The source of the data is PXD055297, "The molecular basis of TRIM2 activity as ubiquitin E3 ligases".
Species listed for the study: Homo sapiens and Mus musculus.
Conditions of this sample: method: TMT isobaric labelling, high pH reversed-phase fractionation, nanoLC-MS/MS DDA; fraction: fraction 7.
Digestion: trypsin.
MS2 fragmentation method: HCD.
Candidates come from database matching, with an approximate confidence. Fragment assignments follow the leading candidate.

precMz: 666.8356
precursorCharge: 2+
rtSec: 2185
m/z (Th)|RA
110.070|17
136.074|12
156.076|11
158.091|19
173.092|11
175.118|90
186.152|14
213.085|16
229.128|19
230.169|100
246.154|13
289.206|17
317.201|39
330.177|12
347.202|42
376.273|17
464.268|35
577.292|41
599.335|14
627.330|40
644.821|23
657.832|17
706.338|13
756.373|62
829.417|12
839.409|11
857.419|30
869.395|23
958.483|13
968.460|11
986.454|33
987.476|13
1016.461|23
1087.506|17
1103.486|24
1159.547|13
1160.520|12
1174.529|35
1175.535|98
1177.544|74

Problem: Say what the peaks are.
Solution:
ion	m/z
y(1)	175.12
y(2)	246.15
y(3)	347.20
y(5)	577.29
y(6)	706.34
y(7)	869.40
y(8)	1016.46
b(1)	317.20
b(2)	464.27
b(3)	627.33
b(4)	756.37
b(5)	857.42
b(6)	986.45
b(7)	1087.51
y(1)-NH3	158.09
y(2)-NH3	229.13
y(3)-NH3	330.18
b(5)-H2O	839.41
a(1)	289.21
a(3)	599.34
parent-H2O++	657.83
int TA	173.09
Y immonium	136.07
tag ion	230.17

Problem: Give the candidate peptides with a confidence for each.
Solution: [TMT6plex]-SFYETETAR
ID confidence: 99%

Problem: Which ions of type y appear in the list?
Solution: y1, y2, y3, y5, y6, y7 and y8.